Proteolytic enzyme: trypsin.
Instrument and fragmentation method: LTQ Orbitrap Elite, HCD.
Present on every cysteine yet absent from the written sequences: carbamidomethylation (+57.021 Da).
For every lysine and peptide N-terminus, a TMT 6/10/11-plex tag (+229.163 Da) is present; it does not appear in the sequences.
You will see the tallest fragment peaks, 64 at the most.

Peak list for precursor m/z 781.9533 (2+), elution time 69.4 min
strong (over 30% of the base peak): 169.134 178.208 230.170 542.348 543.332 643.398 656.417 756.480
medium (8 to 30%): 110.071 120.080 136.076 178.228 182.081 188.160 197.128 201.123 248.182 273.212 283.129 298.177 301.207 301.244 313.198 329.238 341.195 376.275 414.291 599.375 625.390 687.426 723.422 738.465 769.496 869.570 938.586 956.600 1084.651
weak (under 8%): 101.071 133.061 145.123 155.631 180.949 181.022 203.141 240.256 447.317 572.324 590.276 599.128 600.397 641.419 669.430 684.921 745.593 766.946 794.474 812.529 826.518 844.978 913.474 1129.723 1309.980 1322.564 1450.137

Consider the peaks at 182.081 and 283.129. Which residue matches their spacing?
Observed difference: 101.048. Matching residue: threonine (T). Residue mass: 101.048.

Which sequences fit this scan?
ALQTILSQPVTY [very strong, 99%]

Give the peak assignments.
ion	m/z
tag ion	230.170
b4	643.398
b5	756.480
b3	542.348
b6	869.570
b2	414.291
b4-H2O	625.390
y2	283.129
b1	301.207
b7-H2O	938.586
y1	182.081
b7	956.600
b5-H2O	738.465
immonium Y	136.076
b8	1084.651
PVT internal	298.177
a1	273.212
immonium Q	101.071
y5-NH3	590.276

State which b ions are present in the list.
b1, b2, b3, b4, b5, b6, b7 and b8.

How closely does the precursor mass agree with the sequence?
Calculated m/z 781.9532 implies an error of +0.1 ppm.

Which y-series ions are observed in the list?
y1 and y2.

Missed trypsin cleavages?
No.